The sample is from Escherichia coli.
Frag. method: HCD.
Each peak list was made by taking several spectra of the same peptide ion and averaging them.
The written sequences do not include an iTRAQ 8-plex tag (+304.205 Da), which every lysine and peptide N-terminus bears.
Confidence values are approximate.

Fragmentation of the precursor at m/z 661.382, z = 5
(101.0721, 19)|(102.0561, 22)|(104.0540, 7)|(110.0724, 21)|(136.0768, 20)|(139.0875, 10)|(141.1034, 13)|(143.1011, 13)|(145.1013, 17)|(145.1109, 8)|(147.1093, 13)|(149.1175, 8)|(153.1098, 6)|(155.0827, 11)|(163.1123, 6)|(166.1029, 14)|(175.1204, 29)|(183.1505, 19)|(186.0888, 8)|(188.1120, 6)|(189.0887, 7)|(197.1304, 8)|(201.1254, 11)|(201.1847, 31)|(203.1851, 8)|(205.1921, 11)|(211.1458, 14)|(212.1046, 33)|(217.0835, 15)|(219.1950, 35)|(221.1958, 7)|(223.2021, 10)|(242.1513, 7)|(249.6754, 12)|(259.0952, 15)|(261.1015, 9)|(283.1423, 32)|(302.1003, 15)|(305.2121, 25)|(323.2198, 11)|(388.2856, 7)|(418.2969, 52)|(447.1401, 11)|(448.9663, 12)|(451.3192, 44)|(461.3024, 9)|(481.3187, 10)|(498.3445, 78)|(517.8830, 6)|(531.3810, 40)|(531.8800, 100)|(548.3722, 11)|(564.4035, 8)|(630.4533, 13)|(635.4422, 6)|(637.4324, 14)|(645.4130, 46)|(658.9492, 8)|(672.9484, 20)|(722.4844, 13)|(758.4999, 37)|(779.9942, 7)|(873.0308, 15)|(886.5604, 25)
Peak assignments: 175.1204 y(1) +R; 498.3445 y(4) +PLL; 249.6754 y(4)^2+; 645.4130 y(5) +F; 758.4999 y(6) +L; 886.5604 y(7) +Q; 418.2969 b(1) +L; 531.3810 b(2) +I; 630.4533 b(3) +V; 531.8800 b(4)^2+ +K; 637.4324 b(6)^2+ +PN; 672.9484 b(7)^2+ +A; 722.4844 b(8)^2+ +V; 779.9942 b(9)^2+ +N(+0.98); 873.0308 b(11)^2+ +GE; 481.3187 y(4)-NH3; 183.1505 int(PL-CO); 186.0888 int(NA); 189.0887 int(SE-CO); 201.1254 int(LS); 211.1458 int(PL); 212.1046 int(PN); 217.0835 int(SE); 242.1513 int(IQ); 283.1423 int(PNA); 302.1003 int(N(+0.98)GE); 447.1401 int(SEDD); 101.0721 imm. Q; 102.0561 imm. E; 305.2121 whole tag
Possible sequences:
1) LIVKPNAVN(+0.98)GELSEDDIQLFPLLR, probability 99%
Modifications: deamidation on N9
Elemental formula: C136[13C]14H248N36[15N]2O44
Monoisotopic mass: 3301.8747 Da
Share of listed intensity explained: 64%
Bonds covered: 14 of 23
Protein: Glutaredoxin 2 (grxB, P0AC59)
Protein positions: 157-180